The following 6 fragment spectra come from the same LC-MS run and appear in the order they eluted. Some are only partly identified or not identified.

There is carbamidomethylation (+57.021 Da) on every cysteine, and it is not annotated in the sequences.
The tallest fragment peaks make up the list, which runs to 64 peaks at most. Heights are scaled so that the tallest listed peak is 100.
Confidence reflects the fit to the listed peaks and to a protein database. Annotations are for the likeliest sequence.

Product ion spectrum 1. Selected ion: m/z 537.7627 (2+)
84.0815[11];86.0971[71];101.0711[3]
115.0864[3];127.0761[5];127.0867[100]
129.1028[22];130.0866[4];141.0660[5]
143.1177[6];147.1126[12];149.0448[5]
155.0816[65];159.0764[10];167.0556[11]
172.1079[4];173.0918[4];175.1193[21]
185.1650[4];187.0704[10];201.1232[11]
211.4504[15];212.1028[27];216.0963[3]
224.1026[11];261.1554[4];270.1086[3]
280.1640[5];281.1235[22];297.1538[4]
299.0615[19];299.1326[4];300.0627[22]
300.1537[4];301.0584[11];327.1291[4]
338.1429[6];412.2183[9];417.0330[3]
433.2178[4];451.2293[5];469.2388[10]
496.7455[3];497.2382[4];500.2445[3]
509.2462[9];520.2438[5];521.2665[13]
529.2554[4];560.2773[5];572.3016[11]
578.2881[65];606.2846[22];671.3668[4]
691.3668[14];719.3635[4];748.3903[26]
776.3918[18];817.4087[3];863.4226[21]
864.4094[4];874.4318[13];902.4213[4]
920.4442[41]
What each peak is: 86.0971 is imm(L/I), 127.0867 is a_2, 141.0660 is GT-H2O internal, 155.0816 is b_2, 159.0764 is GT internal, 175.1193 is y_1, 212.1028 is b_3, 216.0963 is GGT internal, 270.1086 is PGS[Formyl] internal, 299.1326 is a_4, 327.1291 is b_4, 469.2388 is a_6, 497.2382 is b_6, 500.2445 is y_11-H2O++, 509.2462 is y_11++, 521.2665 is y_5, 529.2554 is prec-NH3++, 560.2773 is y_6-H2O, 578.2881 is y_6, 691.3668 is y_7, 748.3903 is y_8, 863.4226 is y_9, 902.4213 is y_10-H2O, 920.4442 is y_10
Possible identities:
1. GPGS[Formyl]GLGGTSTR | less likely, 25%
2. GPGSGLGGTS[Formyl]TR | less likely, 5%
3. GPGSGLGGT[Formyl]STR | less likely, 5%
4. GPGSGLGGTST[Formyl]R | less likely, 5%
5. other | about even, 60%
The site of the modification is ambiguous.

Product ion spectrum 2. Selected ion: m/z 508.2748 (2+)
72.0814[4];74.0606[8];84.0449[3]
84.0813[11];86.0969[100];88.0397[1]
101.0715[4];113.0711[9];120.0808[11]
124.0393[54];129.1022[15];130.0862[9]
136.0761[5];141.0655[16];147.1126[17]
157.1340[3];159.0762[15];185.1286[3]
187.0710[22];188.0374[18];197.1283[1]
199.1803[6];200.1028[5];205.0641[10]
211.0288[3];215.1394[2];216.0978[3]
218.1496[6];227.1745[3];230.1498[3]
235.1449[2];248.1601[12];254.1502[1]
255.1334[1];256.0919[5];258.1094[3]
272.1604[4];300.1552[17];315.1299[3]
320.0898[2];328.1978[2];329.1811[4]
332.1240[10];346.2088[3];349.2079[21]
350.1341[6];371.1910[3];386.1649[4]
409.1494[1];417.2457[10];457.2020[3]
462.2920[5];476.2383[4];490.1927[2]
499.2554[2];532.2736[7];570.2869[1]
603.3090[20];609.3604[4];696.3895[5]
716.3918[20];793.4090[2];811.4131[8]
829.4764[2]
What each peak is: 84.0449 is imm(Q-NH3), 84.0813 is imm(K-NH3), 86.0969 is imm(L/I), 88.0397 is a_1, 101.0715 is imm(Q), 129.1022 is y_1-H2O, 130.0862 is y_1-NH3, 147.1126 is y_1, 157.1340 is AL-CO internal, 159.0762 is a_2, 185.1286 is AL internal, 187.0710 is b_2, 199.1803 is LI-CO internal, 200.1028 is AQ internal, 218.1496 is y_2, 227.1745 is LI internal, 258.1094 is ADA internal, 272.1604 is a_3, 300.1552 is b_3, 315.1299 is DAQ internal, 328.1978 is y_3-H2O, 329.1811 is y_3-NH3, 346.2088 is y_3, 371.1910 is IADA internal, 386.1649 is ADAQ internal, 417.2457 is y_4, 532.2736 is y_5, 603.3090 is y_6, 716.3918 is y_7, 829.4764 is y_8
Possible identities:
1. DALIADAQAK | almost certain, 99%

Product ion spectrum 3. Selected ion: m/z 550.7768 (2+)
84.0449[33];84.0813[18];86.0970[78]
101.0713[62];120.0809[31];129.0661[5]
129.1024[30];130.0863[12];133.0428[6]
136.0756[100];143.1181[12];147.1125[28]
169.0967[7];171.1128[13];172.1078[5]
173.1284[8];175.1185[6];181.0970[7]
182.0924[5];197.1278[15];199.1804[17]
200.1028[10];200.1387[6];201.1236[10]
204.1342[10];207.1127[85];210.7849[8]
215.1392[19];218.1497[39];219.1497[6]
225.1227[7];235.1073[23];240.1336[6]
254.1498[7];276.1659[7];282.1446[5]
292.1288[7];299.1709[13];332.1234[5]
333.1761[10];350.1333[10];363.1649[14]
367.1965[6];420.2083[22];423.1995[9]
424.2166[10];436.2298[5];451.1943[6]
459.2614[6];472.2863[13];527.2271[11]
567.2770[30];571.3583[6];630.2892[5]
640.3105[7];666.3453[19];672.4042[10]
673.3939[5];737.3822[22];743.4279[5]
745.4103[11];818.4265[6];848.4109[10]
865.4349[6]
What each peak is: 84.0449 is imm(Q-NH3), 84.0813 is imm(K-NH3), 101.0713 is imm(Q), 120.0809 is imm(F), 129.1024 is y_1-H2O, 130.0863 is y_1-NH3, 136.0756 is imm(Y), 143.1181 is AV-CO internal, 147.1125 is y_1, 171.1128 is AV internal, 172.1078 is QA-CO internal, 200.1028 is QA internal, 200.1387 is y_2-H2O, 201.1236 is y_2-NH3, 207.1127 is a_2, 218.1497 is y_2, 235.1073 is b_2, 292.1288 is YQ internal, 299.1709 is QAV internal, 332.1234 is FSD-H2O internal, 333.1761 is y_3, 350.1333 is FSD internal, 363.1649 is b_3, 420.2083 is y_4, 424.2166 is y_8-H2O++, 567.2770 is y_5, 666.3453 is y_6, 737.3822 is y_7, 848.4109 is y_8-NH3, 865.4349 is y_8
Possible identities:
1. AYQAVFSDAK selected as M+1 | almost certain, 99%

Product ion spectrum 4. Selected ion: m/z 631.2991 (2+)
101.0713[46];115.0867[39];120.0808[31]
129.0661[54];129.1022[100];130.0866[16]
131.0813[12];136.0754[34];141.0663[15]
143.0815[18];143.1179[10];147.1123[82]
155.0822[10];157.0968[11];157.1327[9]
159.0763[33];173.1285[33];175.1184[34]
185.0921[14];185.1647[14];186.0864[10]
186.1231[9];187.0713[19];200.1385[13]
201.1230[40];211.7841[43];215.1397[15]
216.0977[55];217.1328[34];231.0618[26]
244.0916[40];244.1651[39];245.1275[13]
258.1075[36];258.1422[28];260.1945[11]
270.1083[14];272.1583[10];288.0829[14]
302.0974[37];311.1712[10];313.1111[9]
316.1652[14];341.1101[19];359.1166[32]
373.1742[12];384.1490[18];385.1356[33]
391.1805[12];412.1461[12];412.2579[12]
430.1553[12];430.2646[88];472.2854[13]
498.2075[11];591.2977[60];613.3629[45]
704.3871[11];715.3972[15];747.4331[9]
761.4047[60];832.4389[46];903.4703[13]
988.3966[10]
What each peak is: 101.0713 is a_2, 129.0661 is b_2, 129.1022 is y_1-H2O, 130.0866 is y_1-NH3, 147.1123 is y_1, 216.0977 is a_3, 244.0916 is b_3, 258.1075 is DAA internal, 258.1422 is y_2-H2O, 288.0829 is GDD internal, 302.0974 is DDA internal, 341.1101 is b_4-H2O, 359.1166 is b_4, 373.1742 is y_3-H2O, 391.1805 is y_3, 412.1461 is b_5-H2O, 430.1553 is b_5, 591.2977 is y_5, 704.3871 is y_6, 761.4047 is y_7, 832.4389 is y_8, 903.4703 is y_9
Possible identities:
1. AGDDAAGLSIS[Formyl]EK | highly likely, 90%

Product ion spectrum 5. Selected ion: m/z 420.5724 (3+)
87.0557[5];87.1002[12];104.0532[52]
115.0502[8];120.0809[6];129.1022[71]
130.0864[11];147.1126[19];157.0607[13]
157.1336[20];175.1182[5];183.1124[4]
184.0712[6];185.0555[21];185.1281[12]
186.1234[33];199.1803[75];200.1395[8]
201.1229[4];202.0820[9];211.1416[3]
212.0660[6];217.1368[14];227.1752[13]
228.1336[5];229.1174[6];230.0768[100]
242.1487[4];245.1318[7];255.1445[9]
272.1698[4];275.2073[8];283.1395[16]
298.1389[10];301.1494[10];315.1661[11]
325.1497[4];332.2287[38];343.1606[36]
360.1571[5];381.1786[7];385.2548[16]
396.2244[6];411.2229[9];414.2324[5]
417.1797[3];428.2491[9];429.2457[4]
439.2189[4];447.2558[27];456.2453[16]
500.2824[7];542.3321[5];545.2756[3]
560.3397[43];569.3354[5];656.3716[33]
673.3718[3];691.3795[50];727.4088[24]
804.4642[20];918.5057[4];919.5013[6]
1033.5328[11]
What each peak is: 87.0557 is imm(N), 104.0532 is imm(M), 129.1022 is y_1-H2O, 130.0864 is y_1-NH3, 147.1126 is y_1, 186.1234 is GK internal, 199.1803 is a_2, 200.1395 is IN-CO internal, 201.1229 is N[Deamidated]I-CO internal, 202.0820 is NN[Deamidated]-CO internal, 217.1368 is IM-CO internal, 227.1752 is b_2, 228.1336 is IN internal, 229.1174 is N[Deamidated]I internal, 230.0768 is NN[Deamidated] internal, 245.1318 is IM internal, 275.2073 is y_2, 301.1494 is DGK internal, 332.2287 is y_3, 343.1606 is INN[Deamidated] internal, 360.1571 is N[Deamidated]IM internal, 414.2324 is LDGK internal, 417.1797 is MLDG internal, 428.2491 is a_4, 429.2457 is y_4-H2O, 439.2189 is b_4-NH3, 447.2558 is y_4, 456.2453 is b_4, 542.3321 is y_5-H2O, 560.3397 is y_5, 673.3718 is y_6-H2O, 691.3795 is y_6, 804.4642 is y_7, 1033.5328 is y_9
Possible identities:
1. LINN[Deamidated]IMLDGKK | about even, 40%
2. LIN[Deamidated]NIMIDGKK | about even, 40%
3. LINN[Deamidated]IMIDGKK | less likely, 20%

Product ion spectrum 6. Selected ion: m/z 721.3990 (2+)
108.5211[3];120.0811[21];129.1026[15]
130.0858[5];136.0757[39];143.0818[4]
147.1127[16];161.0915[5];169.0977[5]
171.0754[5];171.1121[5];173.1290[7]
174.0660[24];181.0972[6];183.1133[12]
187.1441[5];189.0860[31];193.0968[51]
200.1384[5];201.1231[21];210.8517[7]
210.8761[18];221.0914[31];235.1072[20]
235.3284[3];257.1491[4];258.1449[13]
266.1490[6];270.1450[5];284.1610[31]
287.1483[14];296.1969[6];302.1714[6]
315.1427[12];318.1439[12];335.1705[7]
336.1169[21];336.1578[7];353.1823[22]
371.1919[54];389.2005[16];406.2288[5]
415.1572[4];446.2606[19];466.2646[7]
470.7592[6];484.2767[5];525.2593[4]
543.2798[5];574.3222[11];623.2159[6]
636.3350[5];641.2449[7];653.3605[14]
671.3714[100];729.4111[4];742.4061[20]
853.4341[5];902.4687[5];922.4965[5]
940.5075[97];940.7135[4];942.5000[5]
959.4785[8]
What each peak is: 129.1026 is y_1-H2O, 130.0858 is y_1-NH3, 147.1127 is y_1, 161.0915 is a_2, 169.0977 is AP internal, 171.0754 is b_2-H2O, 173.1290 is IS-CO internal, 183.1133 is IS-H2O internal, 189.0860 is b_2, 201.1231 is IS internal, 266.1490 is APP internal, 270.1450 is PTA internal, 284.1610 is b_3-H2O, 302.1714 is b_3, 371.1919 is b_4-H2O, 389.2005 is b_4, 406.2288 is y_4, 470.7592 is y_10++, 484.2767 is b_5-H2O, 574.3222 is y_6, 653.3605 is y_7-H2O, 671.3714 is y_7, 742.4061 is y_8, 922.4965 is y_10-H2O, 940.5075 is y_10
Possible identities:
1. STISLPTAPPATGTK | almost certain, 99%

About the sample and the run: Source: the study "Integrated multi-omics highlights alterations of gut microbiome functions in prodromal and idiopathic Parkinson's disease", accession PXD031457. Experimental condition: organism: human gut metagenome; material: feces; clinical group: idiopathic REM sleep behaviour disorder. Enzyme used for proteolysis: trypsin. What were the spectra measured on? Q Exactive HF.